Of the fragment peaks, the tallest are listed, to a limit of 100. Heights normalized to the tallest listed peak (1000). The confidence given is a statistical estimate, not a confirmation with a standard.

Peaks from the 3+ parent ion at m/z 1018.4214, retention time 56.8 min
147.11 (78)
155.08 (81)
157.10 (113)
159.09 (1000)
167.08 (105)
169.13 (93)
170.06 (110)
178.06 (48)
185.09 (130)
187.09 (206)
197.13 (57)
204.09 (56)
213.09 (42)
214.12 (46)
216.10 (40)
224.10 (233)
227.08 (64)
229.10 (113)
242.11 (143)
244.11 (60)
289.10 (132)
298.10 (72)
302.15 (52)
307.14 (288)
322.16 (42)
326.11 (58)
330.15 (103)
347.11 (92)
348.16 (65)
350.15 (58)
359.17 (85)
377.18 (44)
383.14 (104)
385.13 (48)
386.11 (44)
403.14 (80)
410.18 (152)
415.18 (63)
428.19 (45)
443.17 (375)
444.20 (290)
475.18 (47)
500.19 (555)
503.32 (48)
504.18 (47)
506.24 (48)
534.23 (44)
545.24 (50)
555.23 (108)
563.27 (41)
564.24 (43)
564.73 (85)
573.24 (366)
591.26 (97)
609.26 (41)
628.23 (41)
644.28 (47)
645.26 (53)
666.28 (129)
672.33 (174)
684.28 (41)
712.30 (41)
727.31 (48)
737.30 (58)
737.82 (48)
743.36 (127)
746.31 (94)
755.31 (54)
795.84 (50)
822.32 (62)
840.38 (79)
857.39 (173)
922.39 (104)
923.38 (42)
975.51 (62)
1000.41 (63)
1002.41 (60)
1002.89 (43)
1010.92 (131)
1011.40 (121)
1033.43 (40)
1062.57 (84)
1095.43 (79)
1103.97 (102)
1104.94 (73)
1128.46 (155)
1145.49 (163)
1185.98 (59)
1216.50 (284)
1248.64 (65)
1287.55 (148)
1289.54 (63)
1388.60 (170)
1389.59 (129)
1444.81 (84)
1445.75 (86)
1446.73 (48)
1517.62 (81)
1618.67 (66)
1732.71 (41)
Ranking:
1. C[Pyro-carbamidomethyl]IWGPSYWC[Carbamidomethyl]QNTETAAQC[Carbamidomethyl]NAVEHC[Carbamidomethyl]K - moderate, 70%
Measured neutral mass: 3052.242 Da
Fragment annotation: 147.11 [y1] | 307.14 [y2] | 444.20 [y3] | 573.24 [y4] | 672.33 [y5] | 743.36 [y6] | 857.39 [y7] | 1145.49 [y9] | 1216.50 [y10] | 1287.55 [y11] | 644.28 [y11++] | 1388.60 [y12] | 1517.62 [y13] | 1618.67 [y14] | 1732.71 [y15] | 1010.92 [y17++] | 1103.97 [y18++] | 443.17 [b3] | 500.19 [b4] | 684.28 [b6] | 1033.43 [b8] | 555.23 [y4-H2O] | 840.38 [y7-NH3] | 1000.41 [y8-NH3] | 1128.46 [y9-NH3] | 564.24 [y9-H2O++] | 564.73 [y9-NH3++] | 922.39 [y16-NH3++] | 1002.41 [y17-NH3++] | 1095.43 [y18-NH3++] | 666.28 [b6-H2O] | 229.10 [a2] | 415.18 [a3] | 155.08 [int GP] | 157.10 [int PS-CO] | 167.08 [int PS-H2O] | 185.09 [int PS] | 216.10 [int NT] | 224.10 [int GPS-H2O] | 242.11 [int GPS] | 244.11 [int WG] | 289.10 [int C[Carbamidomethyl]Q] | 298.10 [int HC[Carbamidomethyl]] | 322.16 [int YW-CO] | 347.11 [int WC[Carbamidomethyl]] | 350.15 [int YW] | 403.14 [int C[Carbamidomethyl]QN] | 428.19 [int WGPS] | 475.18 [int WC[Carbamidomethyl]Q] | 534.23 [int PSYW] | 822.32 [int PSYWC[Carbamidomethyl]Q] | 159.09 [immonium W]

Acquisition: This one is from Homo sapiens. The sample: material: seminal plasma; clinical group: healthy normozoospermic fertile. Proteolysis was carried out with trypsin. Measured on Q Exactive HF.